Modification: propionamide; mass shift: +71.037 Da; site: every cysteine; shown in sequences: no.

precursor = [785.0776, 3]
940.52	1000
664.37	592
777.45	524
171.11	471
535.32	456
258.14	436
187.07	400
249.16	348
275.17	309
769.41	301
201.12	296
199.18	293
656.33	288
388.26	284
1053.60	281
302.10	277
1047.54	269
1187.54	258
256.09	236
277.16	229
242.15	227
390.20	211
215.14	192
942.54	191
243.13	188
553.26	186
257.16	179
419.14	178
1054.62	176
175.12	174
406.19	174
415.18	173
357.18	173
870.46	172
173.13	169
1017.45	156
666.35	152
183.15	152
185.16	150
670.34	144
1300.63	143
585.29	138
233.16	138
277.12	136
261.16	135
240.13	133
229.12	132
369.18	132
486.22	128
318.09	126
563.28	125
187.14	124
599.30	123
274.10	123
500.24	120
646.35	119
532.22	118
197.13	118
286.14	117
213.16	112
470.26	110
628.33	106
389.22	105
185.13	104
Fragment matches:
- 275.17: y2
- 388.26: y3
- 535.32: y4
- 664.37: y5
- 777.45: y6
- 940.52: y7
- 1053.60: y8
- 171.11: b2
- 585.29: b6
- 656.33: b7
- 769.41: b8
- 870.46: b9
- 1187.54: b12
- 1300.63: b13
- 257.16: y2-H2O
- 258.14: y2-NH3
- 646.35: y5-H2O
- 628.33: a7
- 185.13: AL internal
- 187.07: GE internal
- 187.14: LT-CO internal
- 197.13: LT-H2O internal
- 201.12: DL-CO internal
- 215.14: LT internal
- 229.12: DL internal
- 233.16: FL-CO internal
- 242.15: LQ internal
- 243.13: LE internal
- 249.16: LY-CO internal
- 261.16: FL internal
- 277.12: EF internal
- 277.16: LY internal
- 286.14: VGE internal
- 318.09: SDD internal
- 389.22: FLQ internal
- 390.20: LEF internal
- 419.14: TSDD internal
- 553.26: YLEF internal
Peptide call: AVVGEEALTSDDLLYLEFLQK - secure
Mods: none
Chemical formula: C107H169N23O36
Calculated mass: 2352.2101 Da
Matched intensity: 69%
Bond coverage: 13 of 20
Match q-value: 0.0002
Source protein: V-type proton ATPase subunit B, brain isoform (ATP6V1B2, P21281)
Position in protein: 437-457
Organism: Homo sapiens
Neutral mass: 2352.211 Da
Residues the ladder does not order: A1-V2, V3-E6, S10-D12, Q20-K21

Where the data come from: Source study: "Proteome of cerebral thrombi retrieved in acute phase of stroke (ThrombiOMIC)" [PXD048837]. The sample is from Homo sapiens. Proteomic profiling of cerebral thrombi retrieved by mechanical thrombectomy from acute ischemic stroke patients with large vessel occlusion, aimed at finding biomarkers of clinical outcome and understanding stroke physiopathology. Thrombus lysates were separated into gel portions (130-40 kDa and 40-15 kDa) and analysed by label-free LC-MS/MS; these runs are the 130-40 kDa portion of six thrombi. The digesting enzyme was trypsin. Fragmentation by HCD; spectra measured on Q Exactive.